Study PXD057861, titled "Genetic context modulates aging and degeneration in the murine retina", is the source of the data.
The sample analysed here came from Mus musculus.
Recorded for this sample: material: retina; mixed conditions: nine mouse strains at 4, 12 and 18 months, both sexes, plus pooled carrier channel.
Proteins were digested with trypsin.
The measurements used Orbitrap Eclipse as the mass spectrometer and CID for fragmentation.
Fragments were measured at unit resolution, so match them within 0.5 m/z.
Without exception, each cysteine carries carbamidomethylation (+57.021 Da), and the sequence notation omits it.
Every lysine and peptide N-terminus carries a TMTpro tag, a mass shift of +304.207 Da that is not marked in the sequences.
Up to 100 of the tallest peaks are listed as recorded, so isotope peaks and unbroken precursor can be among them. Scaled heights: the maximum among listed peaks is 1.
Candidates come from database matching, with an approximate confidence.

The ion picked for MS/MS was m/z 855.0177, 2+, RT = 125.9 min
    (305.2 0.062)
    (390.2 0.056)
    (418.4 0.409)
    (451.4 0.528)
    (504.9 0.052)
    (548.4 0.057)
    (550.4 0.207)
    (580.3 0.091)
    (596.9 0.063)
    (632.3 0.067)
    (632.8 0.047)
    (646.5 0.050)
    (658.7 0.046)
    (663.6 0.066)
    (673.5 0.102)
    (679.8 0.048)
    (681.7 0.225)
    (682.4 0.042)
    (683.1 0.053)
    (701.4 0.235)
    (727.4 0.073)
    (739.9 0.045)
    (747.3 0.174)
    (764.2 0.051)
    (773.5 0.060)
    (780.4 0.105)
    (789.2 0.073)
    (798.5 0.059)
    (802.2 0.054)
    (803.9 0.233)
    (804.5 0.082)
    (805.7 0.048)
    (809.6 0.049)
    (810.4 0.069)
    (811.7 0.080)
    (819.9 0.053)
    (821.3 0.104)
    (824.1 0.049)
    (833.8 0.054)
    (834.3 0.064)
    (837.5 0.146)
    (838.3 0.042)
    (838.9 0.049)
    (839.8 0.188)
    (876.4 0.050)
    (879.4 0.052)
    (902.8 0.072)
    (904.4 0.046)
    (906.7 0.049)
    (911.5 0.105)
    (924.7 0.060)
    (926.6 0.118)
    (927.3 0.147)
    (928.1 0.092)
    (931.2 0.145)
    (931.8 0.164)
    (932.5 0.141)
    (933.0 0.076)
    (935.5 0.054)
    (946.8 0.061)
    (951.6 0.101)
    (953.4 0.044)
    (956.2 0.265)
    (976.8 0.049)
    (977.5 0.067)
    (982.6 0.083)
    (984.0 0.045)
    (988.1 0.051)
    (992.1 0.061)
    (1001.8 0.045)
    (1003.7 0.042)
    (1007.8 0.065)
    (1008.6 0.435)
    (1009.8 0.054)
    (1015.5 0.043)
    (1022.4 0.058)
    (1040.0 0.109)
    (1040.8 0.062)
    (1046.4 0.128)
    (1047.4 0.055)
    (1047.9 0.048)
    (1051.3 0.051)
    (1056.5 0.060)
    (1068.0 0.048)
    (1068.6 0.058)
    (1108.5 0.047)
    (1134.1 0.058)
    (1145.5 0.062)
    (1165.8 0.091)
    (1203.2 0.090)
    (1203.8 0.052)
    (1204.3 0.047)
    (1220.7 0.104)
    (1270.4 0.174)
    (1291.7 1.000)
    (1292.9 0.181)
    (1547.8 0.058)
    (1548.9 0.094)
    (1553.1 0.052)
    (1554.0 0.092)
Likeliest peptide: LPWPLAFEK
Match confidence: 99%
Formula: C72[13C]14H131N13[15N]4O18
Calculated mass: 1708.0209 Da
Matched intensity: 34%
Backbone bonds with an ion: 5 of 8
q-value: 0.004
Precursor neutral mass: 1708.021 Da
Residues whose order the peaks leave open: P2-W3, P4-A6
Ion assignments:
390.2 a1
418.4 b1
451.4 y1
580.3 y2
673.5 a3
701.4 b3
727.4 y3
780.4 b4-H2O or y4-H2O
911.5 y5 or b5
982.6 b6
1008.6 y6
1009.8 y6 isotope
1291.7 y8
1292.9 y8 isotope